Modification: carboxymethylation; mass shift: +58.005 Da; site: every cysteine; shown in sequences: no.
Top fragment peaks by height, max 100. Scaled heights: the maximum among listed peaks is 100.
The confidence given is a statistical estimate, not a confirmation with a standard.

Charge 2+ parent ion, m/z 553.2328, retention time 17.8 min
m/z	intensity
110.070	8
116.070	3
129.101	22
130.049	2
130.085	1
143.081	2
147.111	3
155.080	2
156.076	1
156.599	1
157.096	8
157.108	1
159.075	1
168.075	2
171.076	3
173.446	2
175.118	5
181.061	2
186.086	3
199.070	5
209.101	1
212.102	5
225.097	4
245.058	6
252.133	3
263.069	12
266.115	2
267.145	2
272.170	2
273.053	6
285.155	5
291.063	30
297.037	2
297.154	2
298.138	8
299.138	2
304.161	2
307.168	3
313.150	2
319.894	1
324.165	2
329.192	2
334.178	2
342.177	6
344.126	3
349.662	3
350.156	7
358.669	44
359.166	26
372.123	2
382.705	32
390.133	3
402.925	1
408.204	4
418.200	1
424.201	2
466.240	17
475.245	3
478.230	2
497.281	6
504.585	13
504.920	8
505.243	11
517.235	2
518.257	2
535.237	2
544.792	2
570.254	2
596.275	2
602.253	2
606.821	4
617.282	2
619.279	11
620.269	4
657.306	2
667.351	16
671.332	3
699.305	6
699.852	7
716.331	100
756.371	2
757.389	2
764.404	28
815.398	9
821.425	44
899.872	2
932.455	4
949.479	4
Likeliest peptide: ECVPNSNER
Chance of being right: 99%
Not ruled out: none found
PTMs: only the fixed ones | Formula: C42H68N14O19S | Precursor error: +0.4 ppm | Matched intensity: 40% | Backbone bonds with an ion: 6 of 8 | Protein's organism: Bos taurus | Residues whose order the peaks leave open: E1-C2, N5-S6
Identified fragments:
157.108  y1-H2O
175.118  y1
212.102  PN internal
263.069  a2
273.053  b2-H2O
291.063  b2
304.161  y2
349.662  y6-H2O(2+)
350.156  y6-NH3(2+)
358.669  y6(2+)
372.123  b3-H2O
390.133  b3
408.204  y7(2+)
418.200  y3
602.253  y5-NH3
619.279  y5
699.305  y6-NH3
716.331  y6
815.398  y7

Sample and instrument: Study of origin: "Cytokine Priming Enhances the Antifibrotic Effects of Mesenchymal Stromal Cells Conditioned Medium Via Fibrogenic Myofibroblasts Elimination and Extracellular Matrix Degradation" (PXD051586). Species of origin: Homo sapiens. Recorded for this sample: strain: adipose-derived mesenchymal stromal cells; material: conditioned medium; treatment: none (resting); extract: proteins retained on 3 kDa filter. The proteins underwent trypsin digestion. Analysis was carried out on Orbitrap Fusion.